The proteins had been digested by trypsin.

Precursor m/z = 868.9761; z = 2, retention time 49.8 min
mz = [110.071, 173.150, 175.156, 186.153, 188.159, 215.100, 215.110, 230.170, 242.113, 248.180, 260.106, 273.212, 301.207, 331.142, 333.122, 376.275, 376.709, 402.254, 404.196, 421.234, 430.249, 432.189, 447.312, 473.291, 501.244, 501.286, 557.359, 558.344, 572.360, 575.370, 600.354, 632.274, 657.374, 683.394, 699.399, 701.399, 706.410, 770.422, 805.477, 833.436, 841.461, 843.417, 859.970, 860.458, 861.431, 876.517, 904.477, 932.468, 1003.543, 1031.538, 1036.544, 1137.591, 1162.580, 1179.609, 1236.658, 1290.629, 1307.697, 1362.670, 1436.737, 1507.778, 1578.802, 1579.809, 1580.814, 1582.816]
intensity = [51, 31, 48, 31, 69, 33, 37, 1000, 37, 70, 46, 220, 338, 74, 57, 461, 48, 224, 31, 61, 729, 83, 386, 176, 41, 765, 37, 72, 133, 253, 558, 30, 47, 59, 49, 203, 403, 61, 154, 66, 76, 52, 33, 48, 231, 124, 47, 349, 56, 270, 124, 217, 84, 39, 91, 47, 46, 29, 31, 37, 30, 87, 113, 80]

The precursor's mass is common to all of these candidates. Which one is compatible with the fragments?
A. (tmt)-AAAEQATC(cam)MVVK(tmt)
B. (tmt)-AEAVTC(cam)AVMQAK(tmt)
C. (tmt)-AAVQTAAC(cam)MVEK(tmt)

It is B, (tmt)-AEAVTC(cam)AVMQAK(tmt). Totals of matched b and y ions: 3 for A, 21 for B and 3 for C.

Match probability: 99%
Fragment annotation: 230.170: intact tag, 260.106: internal MQ, 273.212: a1, 301.207: b1, 331.142: internal C(cam)AV, 333.122: internal TC(cam)A, 376.275: y1, 402.254: a2, 430.249: b2, 432.189: internal AVTC(cam), 447.312: y2, 473.291: a3, 501.286: b3, 557.359: y3-H2O, 558.344: y3-NH3, 572.360: a4, 575.370: y3, 600.354: b4, 683.394: b5-H2O, 701.399: b5, 706.410: y4, 805.477: y5, 833.436: a6, 843.417: b6-H2O, 859.970: precursor-H2O^2, 860.458: precursor-NH3^2, 861.431: b6, 876.517: y6, 904.477: a7, 932.468: b7, 1003.543: a8, 1031.538: b8, 1036.544: y7, 1137.591: y8, 1162.580: b9, 1236.658: y9, 1290.629: b10, 1307.697: y10, 1436.737: y11